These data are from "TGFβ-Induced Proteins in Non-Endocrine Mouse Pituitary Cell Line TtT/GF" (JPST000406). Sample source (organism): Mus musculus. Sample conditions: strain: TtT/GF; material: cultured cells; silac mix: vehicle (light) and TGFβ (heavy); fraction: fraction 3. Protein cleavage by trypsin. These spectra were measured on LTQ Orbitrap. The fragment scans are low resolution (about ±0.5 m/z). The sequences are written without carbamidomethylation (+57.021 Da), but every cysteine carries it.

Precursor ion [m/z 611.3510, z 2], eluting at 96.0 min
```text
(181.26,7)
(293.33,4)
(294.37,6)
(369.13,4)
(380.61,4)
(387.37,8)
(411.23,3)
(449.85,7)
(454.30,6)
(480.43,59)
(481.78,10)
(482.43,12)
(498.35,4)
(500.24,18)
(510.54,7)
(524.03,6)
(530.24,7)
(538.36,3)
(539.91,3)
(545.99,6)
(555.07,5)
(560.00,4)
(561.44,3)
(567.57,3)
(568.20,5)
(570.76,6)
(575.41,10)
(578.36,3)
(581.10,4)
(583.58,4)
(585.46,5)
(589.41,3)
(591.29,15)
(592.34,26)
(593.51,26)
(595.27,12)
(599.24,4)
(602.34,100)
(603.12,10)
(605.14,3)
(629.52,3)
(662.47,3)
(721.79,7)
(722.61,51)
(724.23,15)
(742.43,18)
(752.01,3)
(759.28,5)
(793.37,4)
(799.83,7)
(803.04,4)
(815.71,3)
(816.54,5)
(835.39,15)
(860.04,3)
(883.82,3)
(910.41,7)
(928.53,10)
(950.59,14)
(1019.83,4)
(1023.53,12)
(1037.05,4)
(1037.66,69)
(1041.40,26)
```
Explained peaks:
y1 +R(+6) 181.26
y2 +I 294.37
y3 +W 480.43
y5 +LE 722.61
y6 +L 835.39
y7 +D 950.59
y8 +S 1037.66
b4 387.37
b5 +L 500.24
b7 +LE 742.43
b8 +W 928.53
b9 +I 1041.40
y4-H2O 591.29
y4-NH3 592.34
b4-H2O 369.13
b5-H2O 482.43
b6-H2O 595.27
b8-H2O 910.41
b9-H2O 1023.53
precursor-H2O(2+) 602.34
Best match: LASDLLEWIR(+6)
How sure: 0.99
Could also be: none
Theoretical neutral mass: 1220.6861 Da
Precursor error: +1.1 ppm
Share of listed intensity explained: 67%
Bond coverage: 7 of 9
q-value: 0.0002
Observed mass: 1220.687 Da